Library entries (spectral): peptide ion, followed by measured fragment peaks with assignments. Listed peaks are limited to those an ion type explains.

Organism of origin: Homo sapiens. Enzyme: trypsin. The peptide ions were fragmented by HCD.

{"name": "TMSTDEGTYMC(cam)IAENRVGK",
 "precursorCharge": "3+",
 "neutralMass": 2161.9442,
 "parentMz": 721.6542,
 "mz": [104.053, 129.102, 136.076, 147.112, 157.097, 204.134, 205.100, 233.095, 573.354, 589.286, 702.398, 749.863, 773.428, 814.374, 871.895, 886.520, 922.422, 957.439, 965.932, 1046.542, 1177.582, 1340.640],
 "intensity": [12, 27, 23, 11, 100, 10, 83, 29, 11, 9, 13, 20, 31, 13, 16, 9, 11, 9, 55, 25, 21, 13],
 "ion": ["imm M", "y(1)-H2O", "imm Y", "y(1)", "internal-VG", "y(2)", "a(2)", "b(2)", "y(5)", "y(10)^2", "y(6)", "y(13)^2", "y(7)", "y(14)^2", "y(15)^2", "y(8)", "y(16)^2", "y(17)-NH3^2", "y(17)^2", "y(9)", "y(10)", "y(11)"]}
Confidence in the match: 99%